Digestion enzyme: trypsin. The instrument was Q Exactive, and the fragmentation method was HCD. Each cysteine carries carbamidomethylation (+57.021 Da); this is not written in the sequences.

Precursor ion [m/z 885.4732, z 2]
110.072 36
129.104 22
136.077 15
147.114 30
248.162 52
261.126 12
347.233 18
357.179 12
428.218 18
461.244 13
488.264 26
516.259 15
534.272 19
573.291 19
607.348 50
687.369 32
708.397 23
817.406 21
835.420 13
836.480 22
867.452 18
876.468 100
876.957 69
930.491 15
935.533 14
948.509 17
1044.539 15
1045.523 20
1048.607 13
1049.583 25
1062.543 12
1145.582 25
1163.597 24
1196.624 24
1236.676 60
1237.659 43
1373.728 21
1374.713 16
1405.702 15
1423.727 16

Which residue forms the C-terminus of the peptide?
K, lysine.

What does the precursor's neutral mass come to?
Multiplying (m/z − 1.00728) by 2 gives a neutral mass of 1768.932 Da.

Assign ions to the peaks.
  147.114 y_1 +K
  248.162 y_2 +T
  347.233 y_3 +V
  607.348 y_5 +PY
  708.397 y_6 +T
  935.533 y_8 +IN
  1048.607 y_9 +L
  1236.676 y_11 +GM
  1373.728 y_12 +H
  687.369 y_12^2+
  534.272 b_5
  835.420 b_8 +GML
  948.509 b_9 +I
  1062.543 b_10 +N
  1163.597 b_11 +T
  1423.727 b_13 +PY
  129.104 y_1-H2O
  516.259 b_5-H2O
  817.406 b_8-H2O
  930.491 b_9-H2O
  1044.539 b_10-H2O
  1045.523 b_10-NH3
  1145.582 b_11-H2O
  573.291 b_11-H2O^2+
  1405.702 b_13-H2O
  876.468 precursor-H2O^2+
  876.957 precursor-NH3^2+
  261.126 int(PY)
  461.244 int(TPYV)
  110.072 Imm-H
  136.077 Imm-Y

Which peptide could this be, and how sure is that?
Q[Deamidated]GPLHGMLINTPYVTK (very likely)

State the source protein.
Acetyl-CoA carboxylase 1 (ACACA, Q13085), residues 1565 to 1580.

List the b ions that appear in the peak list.
b5, b8, b9, b10, b11 and b13.